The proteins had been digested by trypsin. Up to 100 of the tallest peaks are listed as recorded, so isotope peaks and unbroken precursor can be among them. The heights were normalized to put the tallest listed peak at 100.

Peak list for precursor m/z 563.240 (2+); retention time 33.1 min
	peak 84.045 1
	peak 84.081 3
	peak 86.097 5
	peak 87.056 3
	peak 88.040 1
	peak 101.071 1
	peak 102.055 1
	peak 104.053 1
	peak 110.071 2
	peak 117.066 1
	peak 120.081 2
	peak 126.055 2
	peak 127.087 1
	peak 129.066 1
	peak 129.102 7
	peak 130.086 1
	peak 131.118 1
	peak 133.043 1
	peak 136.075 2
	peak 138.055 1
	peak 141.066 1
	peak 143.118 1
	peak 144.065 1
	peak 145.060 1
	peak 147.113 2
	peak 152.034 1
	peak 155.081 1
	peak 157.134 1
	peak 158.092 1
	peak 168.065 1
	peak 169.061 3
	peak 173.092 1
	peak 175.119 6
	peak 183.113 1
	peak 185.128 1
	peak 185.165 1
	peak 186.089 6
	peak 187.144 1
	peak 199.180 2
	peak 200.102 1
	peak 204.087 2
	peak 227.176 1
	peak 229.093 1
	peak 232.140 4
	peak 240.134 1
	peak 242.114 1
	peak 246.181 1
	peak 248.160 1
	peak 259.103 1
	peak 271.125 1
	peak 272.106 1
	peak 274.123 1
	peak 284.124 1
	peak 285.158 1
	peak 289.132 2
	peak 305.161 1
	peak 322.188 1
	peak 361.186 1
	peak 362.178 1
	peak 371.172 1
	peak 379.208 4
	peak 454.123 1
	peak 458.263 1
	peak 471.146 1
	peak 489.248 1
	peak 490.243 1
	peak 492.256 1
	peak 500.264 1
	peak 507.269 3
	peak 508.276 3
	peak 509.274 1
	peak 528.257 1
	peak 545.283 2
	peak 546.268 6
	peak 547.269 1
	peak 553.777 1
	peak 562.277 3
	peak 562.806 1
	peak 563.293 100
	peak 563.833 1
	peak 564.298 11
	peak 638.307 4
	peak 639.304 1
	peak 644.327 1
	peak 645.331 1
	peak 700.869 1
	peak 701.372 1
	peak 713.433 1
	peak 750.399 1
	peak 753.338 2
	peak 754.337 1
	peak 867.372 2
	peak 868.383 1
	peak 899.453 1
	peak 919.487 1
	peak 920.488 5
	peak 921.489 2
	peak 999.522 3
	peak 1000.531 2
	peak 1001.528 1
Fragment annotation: 175.119 = y1, 232.140 = y2, 379.208 = y3, 507.269 = y4, 638.307 = y5, 753.338 = y6, 867.372 = y7, 145.060 = b2, 259.103 = b3, 158.092 = y1-NH3, 362.178 = y3-NH3, 490.243 = y4-NH3, 471.146 = b5-NH3, 117.066 = a2, 84.045 = Q-NH3 immonium, 87.056 = N immonium, 88.040 = D immonium, 101.071 = Q immonium, 104.053 = M immonium, 120.081 = F immonium, 754.337 = y6 isotope
Interpretation: SGNNDMQFGR, probability 0.99
Chemical formula: C44H68N16O17S | Calculated monoisotopic mass: 1124.4669 Da | Intensity explained: 16% | Cleavages seen: 8 of 9 | Measured neutral mass: 1124.465 Da | Stretches of unproven order: S1-G2